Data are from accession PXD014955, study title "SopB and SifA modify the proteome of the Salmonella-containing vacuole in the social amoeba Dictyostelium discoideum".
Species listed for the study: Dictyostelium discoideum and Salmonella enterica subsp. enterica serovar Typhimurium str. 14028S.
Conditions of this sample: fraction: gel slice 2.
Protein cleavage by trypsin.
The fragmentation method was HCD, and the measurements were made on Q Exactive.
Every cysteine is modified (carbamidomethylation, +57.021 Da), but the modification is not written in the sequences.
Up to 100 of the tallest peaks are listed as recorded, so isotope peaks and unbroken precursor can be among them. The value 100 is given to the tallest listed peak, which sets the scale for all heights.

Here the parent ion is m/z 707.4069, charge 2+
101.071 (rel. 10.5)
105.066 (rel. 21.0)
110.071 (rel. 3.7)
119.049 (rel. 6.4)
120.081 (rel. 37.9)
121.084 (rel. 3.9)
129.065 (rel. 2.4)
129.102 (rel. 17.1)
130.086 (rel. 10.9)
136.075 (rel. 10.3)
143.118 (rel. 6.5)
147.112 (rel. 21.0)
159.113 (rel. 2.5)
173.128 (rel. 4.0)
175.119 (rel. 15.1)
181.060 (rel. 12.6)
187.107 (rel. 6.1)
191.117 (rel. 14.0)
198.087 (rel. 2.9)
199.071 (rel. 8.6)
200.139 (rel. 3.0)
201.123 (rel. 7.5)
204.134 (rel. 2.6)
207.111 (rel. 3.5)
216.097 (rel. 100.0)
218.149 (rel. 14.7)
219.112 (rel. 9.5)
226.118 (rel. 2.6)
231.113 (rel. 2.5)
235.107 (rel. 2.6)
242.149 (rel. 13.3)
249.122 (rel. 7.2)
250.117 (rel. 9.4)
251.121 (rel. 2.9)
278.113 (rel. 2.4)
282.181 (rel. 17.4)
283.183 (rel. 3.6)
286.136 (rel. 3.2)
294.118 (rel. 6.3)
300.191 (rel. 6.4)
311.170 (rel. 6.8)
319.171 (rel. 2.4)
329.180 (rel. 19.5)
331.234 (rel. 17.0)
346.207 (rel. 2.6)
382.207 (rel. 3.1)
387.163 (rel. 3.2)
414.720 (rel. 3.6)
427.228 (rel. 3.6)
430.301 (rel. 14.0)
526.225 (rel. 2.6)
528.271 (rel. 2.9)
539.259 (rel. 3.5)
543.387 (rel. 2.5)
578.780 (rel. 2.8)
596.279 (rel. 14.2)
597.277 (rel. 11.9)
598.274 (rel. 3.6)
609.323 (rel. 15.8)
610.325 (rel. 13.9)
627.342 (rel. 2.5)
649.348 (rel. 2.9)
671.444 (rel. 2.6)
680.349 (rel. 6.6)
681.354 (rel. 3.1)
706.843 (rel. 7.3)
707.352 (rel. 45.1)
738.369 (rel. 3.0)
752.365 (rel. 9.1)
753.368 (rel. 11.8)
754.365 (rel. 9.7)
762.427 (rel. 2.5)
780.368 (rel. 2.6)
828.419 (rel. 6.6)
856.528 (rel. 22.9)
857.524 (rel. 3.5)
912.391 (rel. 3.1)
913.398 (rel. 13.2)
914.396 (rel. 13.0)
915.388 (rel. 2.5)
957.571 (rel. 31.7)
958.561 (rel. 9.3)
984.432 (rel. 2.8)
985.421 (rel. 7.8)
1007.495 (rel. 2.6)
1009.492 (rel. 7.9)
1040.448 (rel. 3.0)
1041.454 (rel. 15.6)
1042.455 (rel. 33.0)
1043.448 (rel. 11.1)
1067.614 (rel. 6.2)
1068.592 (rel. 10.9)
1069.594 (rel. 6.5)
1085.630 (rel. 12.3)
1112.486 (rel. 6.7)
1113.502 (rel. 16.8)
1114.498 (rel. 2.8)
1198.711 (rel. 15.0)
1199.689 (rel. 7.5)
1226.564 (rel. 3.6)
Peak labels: 147.112 -> y1 | 218.149 -> y2 | 331.234 -> y3 | 430.301 -> y4 | 543.387 -> y5 | 671.444 -> y6 | 856.528 -> y8 | 957.571 -> y9 | 1085.630 -> y10 | 1198.711 -> y11 | 216.097 -> b2 | 329.180 -> b3 | 129.102 -> y1-H2O | 130.086 -> y1-NH3 | 200.139 -> y2-H2O | 201.123 -> y2-NH3 | 1067.614 -> y10-H2O | 1068.592 -> y10-NH3 | 198.087 -> b2-H2O | 199.071 -> b2-NH3 | 311.170 -> b3-H2O | 427.228 -> GQQI internal | 101.071 -> immonium Q | 857.524 -> y8 isotope | 1069.594 -> y10-NH3 isotope
Call: SQLQTGQQIVLAK 0.99
PTMs: none
Molecular formula: C61H108N18O20
Mass error: +0.4 ppm
Intensity explained: 38%
Bonds covered: 10 of 12
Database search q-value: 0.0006
Protein: Kinesin-related protein 1 (kif1, Q9NGQ2)
Protein positions: 1644-1656
Organism: Dictyostelium discoideum
Likely co-fragmented peptide: VSLAGACGVGGYGSR, charge 2, m/z 705.84; its peaks: 175.119 -> y1 | 187.107 -> b2 | 300.191 -> b3 | 319.171 -> y3 | 539.259 -> y5 | 596.279 -> y6 | 752.365 -> y8 | 912.391 -> y9